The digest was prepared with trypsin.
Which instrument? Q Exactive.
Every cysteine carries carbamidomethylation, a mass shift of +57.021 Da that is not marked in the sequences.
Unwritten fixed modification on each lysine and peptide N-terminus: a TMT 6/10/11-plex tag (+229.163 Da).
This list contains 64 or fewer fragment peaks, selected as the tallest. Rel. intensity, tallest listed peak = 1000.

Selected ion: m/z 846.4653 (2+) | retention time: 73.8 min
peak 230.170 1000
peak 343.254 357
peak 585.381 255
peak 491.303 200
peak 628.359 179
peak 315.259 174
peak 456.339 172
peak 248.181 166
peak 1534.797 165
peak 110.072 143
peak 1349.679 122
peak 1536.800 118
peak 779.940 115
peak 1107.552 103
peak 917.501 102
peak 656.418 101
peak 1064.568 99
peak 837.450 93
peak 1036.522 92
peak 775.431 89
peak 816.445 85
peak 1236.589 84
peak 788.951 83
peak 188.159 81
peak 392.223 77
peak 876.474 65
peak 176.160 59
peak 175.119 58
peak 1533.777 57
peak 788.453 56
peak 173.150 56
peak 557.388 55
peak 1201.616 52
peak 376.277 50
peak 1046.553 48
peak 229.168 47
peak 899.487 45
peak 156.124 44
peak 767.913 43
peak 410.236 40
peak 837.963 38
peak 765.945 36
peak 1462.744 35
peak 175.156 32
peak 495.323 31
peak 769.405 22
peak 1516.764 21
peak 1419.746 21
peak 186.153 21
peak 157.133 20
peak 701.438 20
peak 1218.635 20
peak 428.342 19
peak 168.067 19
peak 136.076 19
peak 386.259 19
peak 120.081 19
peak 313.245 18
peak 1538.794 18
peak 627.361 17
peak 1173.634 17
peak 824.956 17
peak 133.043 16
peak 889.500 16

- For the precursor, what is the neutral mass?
  Evaluating 2 × (m/z − 1.00728) gives 1690.916 Da.

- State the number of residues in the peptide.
  It contains 10 residues.

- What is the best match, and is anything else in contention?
  LLEACTFHKD (prob. 99%)

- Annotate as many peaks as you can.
  491.303 -> y2 | 628.359 -> y3 | 775.431 -> y4 | 876.474 -> y5 | 1036.522 -> y6 | 1107.552 -> y7 | 1236.589 -> y8 | 1349.679 -> y9 | 343.254 -> b1 | 456.339 -> b2 | 585.381 -> b3 | 656.418 -> b4 | 816.445 -> b5 | 917.501 -> b6 | 1064.568 -> b7 | 1201.616 -> b8 | 779.940 -> b9(2+) | 899.487 -> b6-H2O | 1046.553 -> b7-H2O | 315.259 -> a1 | 428.342 -> a2 | 557.388 -> a3 | 788.453 -> a5 | 889.500 -> a6 | 1173.634 -> a8 | 837.450 -> parent-H2O(2+) | 837.963 -> parent-NH3(2+) | 495.323 -> internal HK | 110.072 -> imm H | 120.081 -> imm F | 133.043 -> imm C(cam) | 230.170 -> whole tag

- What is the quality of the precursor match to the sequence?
  The deviation from the calculated m/z of 846.4632 is +2.5 ppm.